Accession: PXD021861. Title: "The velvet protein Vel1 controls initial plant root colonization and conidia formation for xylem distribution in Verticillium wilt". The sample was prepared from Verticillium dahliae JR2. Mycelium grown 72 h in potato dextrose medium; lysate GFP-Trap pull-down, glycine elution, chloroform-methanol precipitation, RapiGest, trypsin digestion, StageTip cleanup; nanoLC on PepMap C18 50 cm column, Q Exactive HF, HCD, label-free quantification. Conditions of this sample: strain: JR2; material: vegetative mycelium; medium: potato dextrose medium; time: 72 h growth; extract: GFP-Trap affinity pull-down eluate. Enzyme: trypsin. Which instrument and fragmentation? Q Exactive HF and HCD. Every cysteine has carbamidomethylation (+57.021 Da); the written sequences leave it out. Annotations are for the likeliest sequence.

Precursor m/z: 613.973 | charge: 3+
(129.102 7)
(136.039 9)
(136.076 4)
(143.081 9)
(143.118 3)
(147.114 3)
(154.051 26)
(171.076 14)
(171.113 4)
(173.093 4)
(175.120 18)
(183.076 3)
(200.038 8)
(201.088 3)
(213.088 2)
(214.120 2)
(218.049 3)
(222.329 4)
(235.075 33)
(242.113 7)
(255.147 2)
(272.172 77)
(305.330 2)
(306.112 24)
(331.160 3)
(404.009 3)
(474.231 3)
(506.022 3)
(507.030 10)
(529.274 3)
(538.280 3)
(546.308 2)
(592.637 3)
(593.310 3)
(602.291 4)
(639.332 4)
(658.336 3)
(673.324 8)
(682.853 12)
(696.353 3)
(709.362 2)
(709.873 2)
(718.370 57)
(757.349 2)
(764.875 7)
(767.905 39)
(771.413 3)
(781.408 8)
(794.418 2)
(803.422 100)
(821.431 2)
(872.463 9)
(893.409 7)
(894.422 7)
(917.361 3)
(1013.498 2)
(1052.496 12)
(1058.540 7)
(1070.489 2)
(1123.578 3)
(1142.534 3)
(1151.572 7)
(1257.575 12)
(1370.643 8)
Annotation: 143.118 is AV-CO internal | 171.076 is b2-CH4SO | 171.113 is AV internal | 175.120 is y1 | 235.075 is b2 | 242.113 is b3-CH4SO | 306.112 is b3 | 538.280 is y8^2 | 546.308 is y4 | 592.637 is p-CH4SO^3 | 639.332 is y10^2 | 658.336 is y5-NH3 | 682.853 is y11^2 | 709.362 is y12-H2O^2 | 718.370 is y12^2 | 767.905 is y13^2 | 771.413 is y6-NH3 | 794.418 is y14-H2O^2 | 803.422 is y14^2 | 872.463 is y7-NH3 | 1058.540 is y8-NH3
Leading candidate: SM[Oxidation]AVASTTWTIENTRR
Match confidence: firm, 99%
Competing matches: none in contention
Molecular formula: C76H126N24O27S | Share of listed intensity explained: 54% | Bonds covered: 8 of 15 | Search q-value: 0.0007 | Protein: Small secreted protein (BJF96_g6691, A0A2J8D9Z8) | Location: 27-42 | Organism: Verticillium dahliae | Residues whose order the peaks leave open: S1-M2, W9-E12, N13-R15